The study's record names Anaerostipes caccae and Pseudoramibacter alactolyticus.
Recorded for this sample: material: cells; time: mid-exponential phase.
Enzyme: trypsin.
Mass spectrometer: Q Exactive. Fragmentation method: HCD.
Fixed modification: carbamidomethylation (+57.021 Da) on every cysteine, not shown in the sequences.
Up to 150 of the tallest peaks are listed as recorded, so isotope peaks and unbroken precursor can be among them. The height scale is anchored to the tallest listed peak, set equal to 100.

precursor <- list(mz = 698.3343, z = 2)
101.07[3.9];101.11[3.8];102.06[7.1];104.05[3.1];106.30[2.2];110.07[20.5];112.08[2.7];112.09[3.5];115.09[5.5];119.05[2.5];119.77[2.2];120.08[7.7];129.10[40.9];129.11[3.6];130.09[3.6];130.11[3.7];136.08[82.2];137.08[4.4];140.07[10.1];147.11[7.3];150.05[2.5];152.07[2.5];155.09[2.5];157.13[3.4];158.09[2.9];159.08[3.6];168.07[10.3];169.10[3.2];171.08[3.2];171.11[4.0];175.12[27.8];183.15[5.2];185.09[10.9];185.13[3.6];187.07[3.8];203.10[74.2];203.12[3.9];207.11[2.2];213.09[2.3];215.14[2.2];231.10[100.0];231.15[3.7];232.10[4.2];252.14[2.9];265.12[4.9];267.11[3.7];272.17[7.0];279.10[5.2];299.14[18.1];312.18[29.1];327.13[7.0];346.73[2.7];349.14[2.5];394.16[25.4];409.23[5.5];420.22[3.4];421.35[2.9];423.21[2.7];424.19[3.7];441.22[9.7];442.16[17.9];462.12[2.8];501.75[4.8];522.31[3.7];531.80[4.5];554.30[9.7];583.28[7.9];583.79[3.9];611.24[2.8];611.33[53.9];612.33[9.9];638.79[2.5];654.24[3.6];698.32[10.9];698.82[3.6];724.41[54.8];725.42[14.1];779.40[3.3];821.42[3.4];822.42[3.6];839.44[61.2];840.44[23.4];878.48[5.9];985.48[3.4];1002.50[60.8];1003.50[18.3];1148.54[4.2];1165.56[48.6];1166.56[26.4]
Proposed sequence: TEYYDLGLEHR
ID confidence: firm
Other contenders: none found
Chemical formula: C62H90N16O21 | Theoretical neutral mass: 1394.6466 Da | Precursor mass error: +5.3 ppm | Share of listed intensity explained: 79% | Cleavages seen: 9 of 10 | Neutral mass: 1394.654 Da | Order not shown by the fragments: T1-E2
Ion assignments:
175.12  y1
312.18  y2
441.22  y3
554.30  y4
611.33  y5
724.41  y6
839.44  y7
420.22  y7^2
1002.50  y8
501.75  y8^2
1165.56  y9
583.28  y9^2
231.10  b2
394.16  b3
158.09  y1-NH3
423.21  y3-H2O
424.19  y3-NH3
821.42  y7-H2O
822.42  y7-NH3
985.48  y8-NH3
1148.54  y9-NH3
213.09  b2-H2O
654.24  b5-H2O
203.10  a2
171.11  internal LG
267.11  internal EH
279.10  internal YD
299.14  internal YY-CO
327.13  internal YY
442.16  internal YYD
102.06  Imm-E
110.07  Imm-H
112.09  Imm-R-NH3
129.11  Imm-R
136.08  Imm-Y
137.08  Imm-Y isotope
232.10  b2 isotope
583.79  y9^2 isotope
612.33  y5 isotope
725.42  y6 isotope
840.44  y7 isotope
1003.50  y8 isotope
1166.56  y9 isotope